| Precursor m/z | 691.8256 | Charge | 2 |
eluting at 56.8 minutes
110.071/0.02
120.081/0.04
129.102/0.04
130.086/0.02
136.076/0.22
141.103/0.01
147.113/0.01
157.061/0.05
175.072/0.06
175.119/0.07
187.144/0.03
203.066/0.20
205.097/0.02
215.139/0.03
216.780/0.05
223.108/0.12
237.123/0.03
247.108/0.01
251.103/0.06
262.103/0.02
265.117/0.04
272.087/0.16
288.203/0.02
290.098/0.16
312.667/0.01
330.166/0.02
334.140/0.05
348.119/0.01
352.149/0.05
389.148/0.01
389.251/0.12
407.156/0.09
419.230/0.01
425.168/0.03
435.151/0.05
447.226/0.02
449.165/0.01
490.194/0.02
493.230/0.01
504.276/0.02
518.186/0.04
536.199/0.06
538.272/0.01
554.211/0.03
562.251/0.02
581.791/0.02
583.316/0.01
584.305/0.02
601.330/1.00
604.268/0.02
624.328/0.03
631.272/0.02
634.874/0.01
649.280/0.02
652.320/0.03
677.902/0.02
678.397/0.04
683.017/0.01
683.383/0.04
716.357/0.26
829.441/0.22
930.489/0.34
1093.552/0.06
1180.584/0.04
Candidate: SDSYTLDPDTLR 99%
Modified residues: none
Chemical formula: C58H91N15O24
Precursor mass error: +0.4 ppm
Assignments:
110.071/0.02 <n/a>
120.081/0.04 <n/a>
129.102/0.04 <n/a>
130.086/0.02 <n/a>
136.076/0.22 <immonium Y>
141.103/0.01 <n/a>
147.113/0.01 <n/a>
157.061/0.05 <n/a>
175.072/0.06 <a2>
175.119/0.07 <y1>
187.144/0.03 <int(TL-CO)>
203.066/0.20 <b2>
205.097/0.02 <n/a>
215.139/0.03 <int(TL)>
216.780/0.05 <n/a>
223.108/0.12 <int(SY-CO)>
237.123/0.03 <int(YT-CO)>
247.108/0.01 <int(YT-H2O)>
251.103/0.06 <int(SY)>
262.103/0.02 <a3>
265.117/0.04 <int(YT)>
272.087/0.16 <b3-H2O>
288.203/0.02 <y2>
290.098/0.16 <b3>
312.667/0.01 <n/a>
330.166/0.02 <int(TLD)>
334.140/0.05 <int(SYT-H2O)>
348.119/0.01 <n/a>
352.149/0.05 <int(SYT)>
389.148/0.01 <n/a>
389.251/0.12 <y3>
407.156/0.09 <n/a>
419.230/0.01 <n/a>
425.168/0.03 <n/a>
435.151/0.05 <b4-H2O>
447.226/0.02 <n/a>
449.165/0.01 <n/a>
490.194/0.02 <n/a>
493.230/0.01 <int(YTLD)>
504.276/0.02 <y4>
518.186/0.04 <n/a>
536.199/0.06 <b5-H2O>
538.272/0.01 <y9-H2O++>
554.211/0.03 <b5>
562.251/0.02 <n/a>
581.791/0.02 <y10-H2O++>
583.316/0.01 <y5-H2O>
584.305/0.02 <y5-NH3>
601.330/1.00 <y5>
604.268/0.02 <n/a>
624.328/0.03 <n/a>
631.272/0.02 <n/a>
634.874/0.01 <n/a>
649.280/0.02 <b6-H2O>
652.320/0.03 <n/a>
677.902/0.02 <n/a>
678.397/0.04 <n/a>
683.017/0.01 <n/a>
683.383/0.04 <n/a>
716.357/0.26 <y6>
829.441/0.22 <y7>
930.489/0.34 <y8>
1093.552/0.06 <y9>
1180.584/0.04 <y10>

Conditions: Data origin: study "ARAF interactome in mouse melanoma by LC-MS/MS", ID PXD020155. The sample analysed here came from Mus musculus. The digest was prepared with trypsin. Fragmentation: HCD; instrument: Q Exactive HF-X.